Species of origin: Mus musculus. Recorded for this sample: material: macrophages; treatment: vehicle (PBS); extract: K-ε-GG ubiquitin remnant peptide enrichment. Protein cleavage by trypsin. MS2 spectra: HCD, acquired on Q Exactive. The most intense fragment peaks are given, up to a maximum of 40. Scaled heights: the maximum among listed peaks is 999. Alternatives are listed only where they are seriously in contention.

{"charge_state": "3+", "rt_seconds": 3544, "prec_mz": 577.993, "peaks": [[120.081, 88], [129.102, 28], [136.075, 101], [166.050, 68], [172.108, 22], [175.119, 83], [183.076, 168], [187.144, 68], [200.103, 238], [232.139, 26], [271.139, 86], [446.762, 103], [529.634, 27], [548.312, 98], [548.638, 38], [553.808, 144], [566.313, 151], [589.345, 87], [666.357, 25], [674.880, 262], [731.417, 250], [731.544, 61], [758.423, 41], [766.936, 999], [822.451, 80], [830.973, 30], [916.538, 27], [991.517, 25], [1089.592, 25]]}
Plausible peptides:
  AQALK[GG]VDRFPFLGR [0.99]
Modifications: a diglycine remnant of ubiquitin on K5
Chemical formula: C79H126N24O20
Backbone bonds with an ion: 9 of 13
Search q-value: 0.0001
Protein's organism: Mus musculus
Neutral mass: 1730.957 Da
Order taken from the database: V6-D7, R8-F9, P10-L12
Fragment matches:
* 175.119 = y1 +R
* 232.139 = y2 +G
* 589.345 = y5 +PFL
* 446.762 = y7^2+ +RF
* 553.808 = y9^2+ +VD
* 674.880 = y10^2+ +K[GG]
* 731.417 = y11^2+ +L
* 766.936 = y12^2+ +A
* 830.973 = y13^2+ +Q
* 200.103 = b2 +AQ
* 271.139 = b3 +A
* 1089.592 = y9-NH3
* 666.357 = y10-NH3^2+
* 758.423 = y12-NH3^2+
* 183.076 = b2-NH3
* 822.451 = b7-H2O
* 172.108 = a2
* 120.081 = imm(F)